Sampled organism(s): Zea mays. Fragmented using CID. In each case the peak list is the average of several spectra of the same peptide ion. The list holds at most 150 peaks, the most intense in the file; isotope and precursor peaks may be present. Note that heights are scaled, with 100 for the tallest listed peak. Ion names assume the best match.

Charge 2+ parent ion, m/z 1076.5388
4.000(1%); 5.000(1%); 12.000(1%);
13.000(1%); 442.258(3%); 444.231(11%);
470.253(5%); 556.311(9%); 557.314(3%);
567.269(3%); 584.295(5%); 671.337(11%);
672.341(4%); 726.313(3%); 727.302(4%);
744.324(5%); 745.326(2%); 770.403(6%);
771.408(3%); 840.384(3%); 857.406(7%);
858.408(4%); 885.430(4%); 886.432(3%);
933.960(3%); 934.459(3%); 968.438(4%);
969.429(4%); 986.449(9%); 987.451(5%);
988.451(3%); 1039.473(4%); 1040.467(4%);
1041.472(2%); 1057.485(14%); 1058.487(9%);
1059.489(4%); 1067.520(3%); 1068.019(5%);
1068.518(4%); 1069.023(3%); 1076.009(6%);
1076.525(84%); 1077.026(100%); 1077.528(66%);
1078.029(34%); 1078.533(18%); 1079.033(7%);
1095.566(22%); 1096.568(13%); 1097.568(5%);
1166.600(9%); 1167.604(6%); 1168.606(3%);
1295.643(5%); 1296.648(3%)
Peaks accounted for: 442.258 a_5, 470.253 b_5, 556.311 y_6, 557.314 y_6 M+1, 567.269 b_6-NH3, 584.295 b_6, 671.337 y_7, 672.341 y_7 M+1, 726.313 b_7-H2O, 727.302 b_7-NH3, 744.324 b_7, 745.326 b_7 M+1, 770.403 y_8, 771.408 y_8 M+1, 840.384 b_8-NH3, 857.406 b_8, 858.408 b_8 M+1, 885.430 y_9, 886.432 y_9 M+1, 933.960 y_18++, 934.459 y_18++ M+1, 968.438 b_9-H2O, 969.429 b_9-NH3, 986.449 b_9, 987.451 b_9 M+1, 988.451 b_9 M+2, 1039.473 b_10-H2O, 1040.467 b_10-H2O M+1, 1041.472 b_10-H2O M+2, 1057.485 b_10, 1058.487 b_10 M+1, 1059.489 b_10 M+2, 1067.520 parent-H2O++, 1068.019 parent-NH3++, 1068.518 parent-NH3++ M+1, 1069.023 parent-NH3++ M+2, 1076.525 parent++, 1077.026 parent++ M+1, 1077.528 parent++ M+2, 1078.029 parent++ M+3, 1095.566 y_11, 1096.568 y_11 M+1, 1097.568 y_11 M+2, 1166.600 y_12, 1167.604 y_12 M+1, 1168.606 y_12 M+2, 1295.643 y_13, 1296.648 y_13 M+1
Possible sequences:
#1 EGVALNC[Carbamidomethyl]LEAPLDVDIPGGGR (0.99)
Modifications: carbamidomethylation on C7
Formula: C91H150N26O32S
Calculated mass: 2151.0630 Da
Matched intensity: 93%